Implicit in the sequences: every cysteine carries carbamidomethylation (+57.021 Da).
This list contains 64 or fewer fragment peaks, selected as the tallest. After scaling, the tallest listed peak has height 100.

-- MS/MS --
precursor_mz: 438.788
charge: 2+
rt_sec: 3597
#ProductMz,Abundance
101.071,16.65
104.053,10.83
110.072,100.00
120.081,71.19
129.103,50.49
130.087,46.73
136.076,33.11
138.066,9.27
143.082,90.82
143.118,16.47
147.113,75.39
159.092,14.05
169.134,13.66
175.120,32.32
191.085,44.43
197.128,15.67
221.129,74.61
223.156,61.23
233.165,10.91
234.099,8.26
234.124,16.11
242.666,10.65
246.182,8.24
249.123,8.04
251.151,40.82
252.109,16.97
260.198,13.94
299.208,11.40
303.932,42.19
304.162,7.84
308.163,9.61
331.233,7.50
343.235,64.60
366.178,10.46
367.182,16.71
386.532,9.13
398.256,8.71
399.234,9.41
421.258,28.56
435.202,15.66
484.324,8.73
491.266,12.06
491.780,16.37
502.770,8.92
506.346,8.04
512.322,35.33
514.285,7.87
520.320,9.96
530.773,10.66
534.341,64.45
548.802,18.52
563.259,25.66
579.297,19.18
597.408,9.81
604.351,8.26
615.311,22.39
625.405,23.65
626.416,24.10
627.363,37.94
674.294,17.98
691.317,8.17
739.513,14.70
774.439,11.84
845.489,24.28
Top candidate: HIGLIPVK (0.99)
Molecular formula: C42H73N11O9
Calculated mass: 875.5593 Da
Bonds covered: 6 of 7
Protein: Harmonin (Ush1c, Q9ES64)
Position in protein: 166-173
Measured neutral mass: 875.561 Da
Residues whose order the peaks leave open: G3-L4
Explained peaks: imm H (110.072); y1-H2O (129.103); y1-NH3 (130.087); y1 (147.113); a2 (223.156); y2 (246.182); b2 (251.151); y3 (343.235); b4 (421.258); a5 (506.346); b5 (534.341); y7 (739.513)
Probable co-eluting peptide: IRELLQQMER, charge 3, m/z 439.24; its peaks: y1 (175.120); y2 (304.162); b3 (399.234); y3 (435.202); b4 (512.322); y4 (563.259); b5 (625.405); y5 (691.317)

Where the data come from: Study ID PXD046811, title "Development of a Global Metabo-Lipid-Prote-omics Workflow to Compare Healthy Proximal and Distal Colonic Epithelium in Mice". The biological source of the sample is Mus musculus. Sample details: genotype: wild type; health: healthy. The digest was prepared with trypsin. MS2 spectra: HCD, acquired on Q Exactive HF-X.